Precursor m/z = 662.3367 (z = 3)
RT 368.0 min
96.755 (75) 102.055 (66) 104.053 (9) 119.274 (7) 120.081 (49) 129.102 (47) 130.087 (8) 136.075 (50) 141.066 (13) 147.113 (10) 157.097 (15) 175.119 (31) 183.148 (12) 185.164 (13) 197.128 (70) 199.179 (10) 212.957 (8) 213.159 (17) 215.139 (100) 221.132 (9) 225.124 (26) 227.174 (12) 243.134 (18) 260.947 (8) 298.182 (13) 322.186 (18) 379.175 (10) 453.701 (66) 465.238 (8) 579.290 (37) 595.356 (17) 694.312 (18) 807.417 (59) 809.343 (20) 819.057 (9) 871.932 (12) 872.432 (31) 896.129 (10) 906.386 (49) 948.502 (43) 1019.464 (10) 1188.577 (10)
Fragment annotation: a1 102.055, imm F 120.081, y1 175.119, a2 215.139, b2-H2O 225.124, b2 243.134, y2 322.186, y7^2 453.701, y4 579.290, internal-PIRID 595.356, y5 694.312, y13^2 807.417, y6 809.343, y14^2 871.932, y7 906.386, b8-H2O 948.502, y8 1019.464
Call: ELEPIRIDLPDDQEFR, 99%
PTMs: none
Molecular formula: C87H137N23O30
Intensity explained: 57%
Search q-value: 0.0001
Residues the ladder does not order: E1-L2, P4-D8, Q13-E14

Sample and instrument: Material from Trichoplax sp. H2 was analysed. Sample details: material: whole animals. Cleavage enzyme: trypsin. Fragmentation was carried out by HCD, with Q Exactive as the instrument.